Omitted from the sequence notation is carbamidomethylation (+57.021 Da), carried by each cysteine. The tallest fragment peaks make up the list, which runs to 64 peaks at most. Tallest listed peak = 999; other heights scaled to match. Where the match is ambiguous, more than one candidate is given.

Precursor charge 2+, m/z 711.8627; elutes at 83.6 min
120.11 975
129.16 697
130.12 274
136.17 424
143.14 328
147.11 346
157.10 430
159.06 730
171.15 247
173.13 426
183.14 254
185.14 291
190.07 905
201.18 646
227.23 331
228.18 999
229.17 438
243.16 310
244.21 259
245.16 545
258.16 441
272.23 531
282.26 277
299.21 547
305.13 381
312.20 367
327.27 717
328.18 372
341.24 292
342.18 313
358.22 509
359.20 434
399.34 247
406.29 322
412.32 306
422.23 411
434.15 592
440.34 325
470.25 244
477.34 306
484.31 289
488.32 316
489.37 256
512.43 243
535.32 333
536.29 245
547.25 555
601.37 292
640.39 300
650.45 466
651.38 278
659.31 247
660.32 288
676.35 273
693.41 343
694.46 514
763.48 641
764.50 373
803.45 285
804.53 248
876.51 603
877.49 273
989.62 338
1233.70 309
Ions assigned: 147.11: y1 | 422.23: y3 | 535.32: y4 | 650.45: y5 | 763.48: y6 | 876.51: y7 | 989.62: y8 | 1233.70: y10 | 190.07: b1 | 305.13: b2 | 434.15: b3 | 547.25: b4 | 660.32: b5 | 129.16: y1-18 | 406.29: a3 | 120.11: F immonium | 764.50: y6 M+1 | 877.49: y7 M+1
Ranked matches: {"[Acetyl]-M[Oxidation]DELLLDLFQK": "99%"}
Modifications: acetylation on the N-terminus and oxidation on M1; Formula: C64H103N13O21S; Monoisotopic mass: 1421.7112 Da; Precursor mass error: -0.3 ppm; Explained intensity: 34%; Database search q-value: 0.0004; Measured neutral mass: 1421.711 Da

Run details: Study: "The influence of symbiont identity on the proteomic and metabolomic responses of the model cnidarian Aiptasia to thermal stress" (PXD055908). The material is from Exaiptasia diaphana. Conditions of this sample: material: host tissue fraction (symbionts removed). Enzyme used for proteolysis: trypsin. Fragmentation: HCD; instrument: Orbitrap Fusion Lumos. Fragment masses are of low resolution, good to about 0.5 m/z.